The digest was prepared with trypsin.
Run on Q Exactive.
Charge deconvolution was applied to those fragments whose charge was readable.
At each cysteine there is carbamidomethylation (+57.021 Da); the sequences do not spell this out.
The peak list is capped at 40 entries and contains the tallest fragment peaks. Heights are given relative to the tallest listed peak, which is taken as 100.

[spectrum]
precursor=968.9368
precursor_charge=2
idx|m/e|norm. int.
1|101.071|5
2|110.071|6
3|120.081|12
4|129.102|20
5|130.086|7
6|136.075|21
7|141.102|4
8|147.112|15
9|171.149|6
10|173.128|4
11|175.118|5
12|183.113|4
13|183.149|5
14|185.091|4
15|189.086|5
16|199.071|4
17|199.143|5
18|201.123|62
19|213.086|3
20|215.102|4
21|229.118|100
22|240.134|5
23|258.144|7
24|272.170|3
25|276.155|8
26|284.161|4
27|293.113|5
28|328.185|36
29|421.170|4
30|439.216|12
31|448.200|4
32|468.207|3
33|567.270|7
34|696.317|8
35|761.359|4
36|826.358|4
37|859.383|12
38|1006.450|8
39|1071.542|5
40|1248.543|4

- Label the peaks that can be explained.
  y1+ at 147.112, y2+ at 276.155, y3+ at 439.216, y4+ at 567.270, y5+ at 696.317, y6+ at 859.383, y7+ at 1006.450, y9+ at 1248.543, b2+ at 229.118, b3+ at 328.185, y1-H2O+ at 129.102, y1-NH3+ at 130.086, y2-H2O+ at 258.144, a2+ at 201.123, int. VV-CO at 171.149, int. VV at 199.143, int. VD at 215.102, int. YE at 293.113, int. YEQ at 421.170, Imm-Q at 101.071, Imm-F at 120.081, Imm-Y at 136.075

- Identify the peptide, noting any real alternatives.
    DLVVDM[Oxidation]NQFYEQYEK - 99%

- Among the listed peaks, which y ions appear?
  y1, y2, y3, y4, y5, y6, y7 and y9.

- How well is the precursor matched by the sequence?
  Calculated m/z 968.9353 implies an error of +1.5 ppm.

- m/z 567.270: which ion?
  That's y4+ at m/z 567.270, in other words the last 4 residues (QYEK), charge 1+.